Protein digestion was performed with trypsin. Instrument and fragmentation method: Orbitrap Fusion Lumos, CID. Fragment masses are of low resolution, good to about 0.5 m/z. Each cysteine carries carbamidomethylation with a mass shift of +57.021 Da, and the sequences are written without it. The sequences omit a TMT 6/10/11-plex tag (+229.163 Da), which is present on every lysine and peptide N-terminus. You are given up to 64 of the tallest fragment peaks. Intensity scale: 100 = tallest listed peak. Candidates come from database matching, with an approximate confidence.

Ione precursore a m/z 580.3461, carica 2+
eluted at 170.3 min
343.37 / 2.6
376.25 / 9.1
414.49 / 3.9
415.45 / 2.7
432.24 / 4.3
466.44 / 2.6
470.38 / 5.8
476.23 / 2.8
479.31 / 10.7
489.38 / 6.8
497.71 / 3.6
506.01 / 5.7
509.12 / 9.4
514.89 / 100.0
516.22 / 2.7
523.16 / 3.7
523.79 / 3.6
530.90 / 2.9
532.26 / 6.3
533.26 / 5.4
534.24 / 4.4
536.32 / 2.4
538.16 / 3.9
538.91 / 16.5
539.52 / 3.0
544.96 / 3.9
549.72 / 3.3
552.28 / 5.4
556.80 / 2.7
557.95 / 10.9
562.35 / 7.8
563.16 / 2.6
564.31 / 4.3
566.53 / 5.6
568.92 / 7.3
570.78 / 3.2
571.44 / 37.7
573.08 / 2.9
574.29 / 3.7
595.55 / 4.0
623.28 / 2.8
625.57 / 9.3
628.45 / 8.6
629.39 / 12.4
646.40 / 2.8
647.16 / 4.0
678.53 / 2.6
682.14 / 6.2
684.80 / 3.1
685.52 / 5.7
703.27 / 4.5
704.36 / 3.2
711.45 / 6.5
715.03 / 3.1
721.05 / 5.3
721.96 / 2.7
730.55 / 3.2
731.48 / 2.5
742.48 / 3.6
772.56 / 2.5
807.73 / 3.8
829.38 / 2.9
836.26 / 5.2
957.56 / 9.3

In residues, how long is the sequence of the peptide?
10 amino acid residues.

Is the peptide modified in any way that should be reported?
None.

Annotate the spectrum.
y6 532.26
b4 628.45
b5 685.52
b6 742.48
b8 957.56
p-H2O++ 571.44

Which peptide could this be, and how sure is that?
LATLGGSQAL
Confidence: 0.99

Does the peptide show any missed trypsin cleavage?
It has none.

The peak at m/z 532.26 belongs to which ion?
Ion: y6. m/z: 532.26. Corresponds to the last 6 residues (GGSQAL), charge 1+.

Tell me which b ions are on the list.
b4, b5, b6 and b8.